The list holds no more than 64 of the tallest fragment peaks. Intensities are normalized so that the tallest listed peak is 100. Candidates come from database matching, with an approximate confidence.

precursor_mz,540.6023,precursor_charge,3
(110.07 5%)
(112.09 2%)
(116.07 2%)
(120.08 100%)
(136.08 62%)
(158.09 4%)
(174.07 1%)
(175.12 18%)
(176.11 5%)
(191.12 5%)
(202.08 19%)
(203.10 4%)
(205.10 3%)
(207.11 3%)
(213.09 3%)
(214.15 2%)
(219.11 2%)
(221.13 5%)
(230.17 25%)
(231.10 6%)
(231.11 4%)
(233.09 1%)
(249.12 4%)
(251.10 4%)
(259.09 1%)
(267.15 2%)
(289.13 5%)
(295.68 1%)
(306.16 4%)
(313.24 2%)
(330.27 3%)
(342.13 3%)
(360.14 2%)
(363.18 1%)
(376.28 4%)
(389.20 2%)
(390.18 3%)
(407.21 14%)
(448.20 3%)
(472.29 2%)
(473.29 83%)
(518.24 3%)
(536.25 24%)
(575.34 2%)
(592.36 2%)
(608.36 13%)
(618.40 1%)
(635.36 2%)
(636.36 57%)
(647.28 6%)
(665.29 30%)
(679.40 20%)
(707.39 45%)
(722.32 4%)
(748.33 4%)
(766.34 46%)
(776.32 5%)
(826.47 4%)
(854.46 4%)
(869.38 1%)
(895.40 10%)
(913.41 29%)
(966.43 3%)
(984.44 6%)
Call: K[+229.1629]DYAFTEETMR
Confidence: secure
Calculated mass: 1618.7864 Da
Error: -0.8 ppm
Cleavages seen: 9 of 10
Order not shown by the fragments: K1-D2
Interpreted peaks: 175.12: y1+ | 306.16: y2+ | 407.21: y3+ | 536.25: y4+ | 665.29: y5+ | 766.34: y6+ | 913.41: y7+ | 984.44: y8+ | 473.29: b2+ | 636.36: b3+ | 707.39: b4+ | 854.46: b5+ | 158.09: y1-NH3+ | 289.13: y2-NH3+ | 389.20: y3-H2O+ | 390.18: y3-NH3+ | 518.24: y4-H2O+ | 647.28: y5-H2O+ | 748.33: y6-H2O+ | 895.40: y7-H2O+ | 448.20: y7-H2O++ | 966.43: y8-H2O+ | 330.27: a1+ | 608.36: a3+ | 679.40: a4+ | 826.47: a5+ | 191.12: internal AF-CO | 203.10: internal TE-CO | 205.10: internal TM-CO | 213.09: internal TE-H2O | 219.11: internal AF | 221.13: internal FT-CO | 231.10: internal TE | 231.11: internal FT-H2O | 233.09: internal TM | 249.12: internal FT | 259.09: internal EE | 342.13: internal TEE-H2O | 360.14: internal TEE | 112.09: R-NH3 immonium | 120.08: F immonium | 136.08: Y immonium | 230.17: whole tag

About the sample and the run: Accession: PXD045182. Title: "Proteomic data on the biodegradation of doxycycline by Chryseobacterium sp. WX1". The sample under study is from Chryseobacterium sp. P567. Recorded for this sample: strain: WX1; material: cells; time: 24 h; medium: doxycycline degradation medium. The peptides come from proteins digested with trypsin. Acquisition details: instrument Orbitrap Exploris 480, fragmentation HCD.